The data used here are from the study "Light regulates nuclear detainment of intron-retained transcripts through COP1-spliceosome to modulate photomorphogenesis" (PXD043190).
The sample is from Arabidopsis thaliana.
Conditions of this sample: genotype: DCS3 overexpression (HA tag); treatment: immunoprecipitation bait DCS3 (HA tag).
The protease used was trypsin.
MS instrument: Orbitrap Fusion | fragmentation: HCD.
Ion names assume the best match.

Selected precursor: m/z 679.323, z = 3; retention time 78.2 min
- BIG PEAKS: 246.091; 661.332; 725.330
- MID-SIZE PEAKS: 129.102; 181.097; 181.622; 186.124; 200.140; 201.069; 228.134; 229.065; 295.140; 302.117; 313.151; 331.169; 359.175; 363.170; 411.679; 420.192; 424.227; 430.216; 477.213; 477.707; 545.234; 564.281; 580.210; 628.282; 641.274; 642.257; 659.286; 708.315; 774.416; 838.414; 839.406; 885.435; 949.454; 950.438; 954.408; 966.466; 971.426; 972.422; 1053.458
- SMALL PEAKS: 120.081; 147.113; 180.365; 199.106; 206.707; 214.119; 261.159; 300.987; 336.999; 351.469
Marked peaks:
y1	147.113
y2	261.159
y3	424.227
y5	628.282
y6	725.330
y6 2+	363.170
y7	838.414
y8	966.466
y15 2+	839.406
b2	246.091
b3	359.175
b4	430.216
b5	545.234
b6	659.286
b9	971.426
y1-H2O	129.102
y5-CH4SO	564.281
y6-CH4SO	661.332
y6-NH3	708.315
y6-CH4SO 2+	331.169
y7-CH4SO	774.416
y8-NH3	949.454
b2-NH3	229.065
b6-H2O	641.274
b6-NH3	642.257
b9-NH3	954.408
b10-NH3	1053.458
internal-PT-H2O	181.097
internal-NV-CO	186.124
internal-PT	199.106
internal-NI-CO	200.140
internal-NV	214.119
internal-NI	228.134
internal-NPT-H2O	295.140
internal-PGM[Oxidation]	302.117
internal-NPT	313.151
b9 isotope	972.422
Best match: MNIADNPTNVQLPGM[Oxidation]YNK [95%]
Modifications: oxidation on M15 | Chemical formula: C86H138N24O29S2 | Monoisotopic mass: 2034.9503 Da | Intensity explained: 84% | Neutral mass: 2034.947 Da | Order not shown by the fragments: M1-N2, P7-N9, G14-M15